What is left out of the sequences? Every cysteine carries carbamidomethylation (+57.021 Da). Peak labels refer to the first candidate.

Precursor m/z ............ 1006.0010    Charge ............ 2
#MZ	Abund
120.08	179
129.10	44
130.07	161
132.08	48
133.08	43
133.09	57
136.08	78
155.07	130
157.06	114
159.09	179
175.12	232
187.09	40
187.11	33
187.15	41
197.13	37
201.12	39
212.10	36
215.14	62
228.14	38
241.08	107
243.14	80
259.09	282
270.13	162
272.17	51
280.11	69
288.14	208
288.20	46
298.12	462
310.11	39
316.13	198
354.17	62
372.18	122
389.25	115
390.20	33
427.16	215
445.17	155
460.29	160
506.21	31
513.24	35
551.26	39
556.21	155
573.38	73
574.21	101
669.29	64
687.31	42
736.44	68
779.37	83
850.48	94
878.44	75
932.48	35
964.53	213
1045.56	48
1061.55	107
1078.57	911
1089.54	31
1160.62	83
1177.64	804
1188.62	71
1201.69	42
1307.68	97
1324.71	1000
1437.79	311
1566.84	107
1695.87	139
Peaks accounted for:
  175.12 y_1
  288.20 y_2
  389.25 y_3
  460.29 y_4
  573.38 y_5
  736.44 y_6
  850.48 y_7
  964.53 y_8
  1078.57 y_9
  1177.64 y_10
  1324.71 y_11
  1437.79 y_12
  1566.84 y_13
  1695.87 y_14
  316.13 b_2
  445.17 b_3
  574.21 b_4
  687.31 b_5
  1061.55 y_9-NH3
  1160.62 y_10-NH3
  1307.68 y_11-NH3
  932.48 y_15-H2O^2
  298.12 b_2-H2O
  427.16 b_3-H2O
  556.21 b_4-H2O
  669.29 b_5-H2O
  288.14 a_2
  187.15 internal TI-CO
  197.13 internal TI-H2O
  215.14 internal TI
  241.08 internal EE-H2O
  243.14 internal EL
  259.09 internal EE
  390.20 internal ELF
  120.08 imm F
  136.08 imm Y
  159.09 imm W
Peptide matches:
1. EWEELFVNNNYLATIR: 0.99
Molecular formula: C92H135N23O28
Monoisotopic mass: 2009.9847 Da
Precursor error: +1.4 ppm
Share of listed intensity explained: 81%
Bonds covered: 14 of 15
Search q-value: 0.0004
From protein: TBC1 domain family member 5 (TBC1D5, Q92609)
Location: 58-73
Precursor neutral mass: 2009.987 Da

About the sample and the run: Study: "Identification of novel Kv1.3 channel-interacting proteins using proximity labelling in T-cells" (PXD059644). Biological source: Homo sapiens. Proximity-labelling proteomics to find proteins interacting with the Kv1.3 potassium channel in Jurkat T cells. TurboID was fused to the N or C terminus of Kv1.3, or to a C-terminal fusion lacking the PDZ-binding motif, and stably expressed. Biotinylated proteins (streptavidin pull-down) and whole-cell proteomes were compared with untransduced control cells (n=3 per group). The sample: strain: Jurkat clone E6-1; material: cells; medium: RPMI-1640 with 10% FBS. Protease: trypsin. Acquired on Q Exactive. Fragment m/z values are singly charged equivalents where a charge could be assigned, and as recorded otherwise.